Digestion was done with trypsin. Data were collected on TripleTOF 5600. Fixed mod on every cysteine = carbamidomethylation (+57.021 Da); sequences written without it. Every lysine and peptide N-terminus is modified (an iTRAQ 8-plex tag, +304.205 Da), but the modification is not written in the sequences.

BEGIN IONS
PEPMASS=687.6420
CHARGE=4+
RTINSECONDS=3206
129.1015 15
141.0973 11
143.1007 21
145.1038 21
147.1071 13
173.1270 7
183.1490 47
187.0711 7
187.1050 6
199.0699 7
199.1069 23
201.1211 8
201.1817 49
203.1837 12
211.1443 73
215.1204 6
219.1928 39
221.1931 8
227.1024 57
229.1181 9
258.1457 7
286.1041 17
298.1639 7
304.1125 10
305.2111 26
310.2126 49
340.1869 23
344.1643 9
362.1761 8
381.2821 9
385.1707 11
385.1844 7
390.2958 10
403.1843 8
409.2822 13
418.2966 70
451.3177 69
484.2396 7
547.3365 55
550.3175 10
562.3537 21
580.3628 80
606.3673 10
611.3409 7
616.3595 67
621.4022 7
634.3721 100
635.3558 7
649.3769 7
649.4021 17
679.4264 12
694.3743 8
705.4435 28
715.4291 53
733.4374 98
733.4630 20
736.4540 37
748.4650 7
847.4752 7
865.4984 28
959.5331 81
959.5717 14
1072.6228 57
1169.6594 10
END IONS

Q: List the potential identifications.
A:
1) IESVPELPLVVSDTVEGVEK - 99%

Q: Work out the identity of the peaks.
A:
* 173.1270 = int TV-CO
* 183.1490 = int LP-CO
* 187.0711 = int EG
* 199.1069 = int PE-CO
* 201.1211 = int TV
* 211.1443 = int LP
* 227.1024 = int PE
* 229.1181 = int VE
* 286.1041 = int SDT-H2O
* 304.1125 = int SDT
* 305.2111 = tag ion
* 310.2126 = int PLV
* 340.1869 = int PEL
* 390.2958 = a1
* 403.1843 = int VSDT
* 409.2822 = int PLVV
* 418.2966 = b1
* 451.3177 = y1
* 547.3365 = b2
* 562.3537 = y2-H2O
* 580.3628 = y2
* 606.3673 = a3
* 611.3409 = int PLVVSD
* 616.3595 = b3-H2O
* 634.3721 = b3
* 679.4264 = y3
* 705.4435 = a4
* 715.4291 = b4-H2O
* 733.4374 = b4
* 736.4540 = y4
* 847.4752 = y5-H2O
* 865.4984 = y5
* 959.5331 = b6
* 1072.6228 = b7
* 1169.6594 = b8

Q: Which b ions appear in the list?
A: b1, b2, b3, b4, b6, b7 and b8.

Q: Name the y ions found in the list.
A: y1, y2, y3, y4 and y5.

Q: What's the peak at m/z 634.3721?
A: The identity of the m/z 634.3721 peak is b3: the first 3 residues (IES), charge 1+.

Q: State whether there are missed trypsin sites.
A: There are none.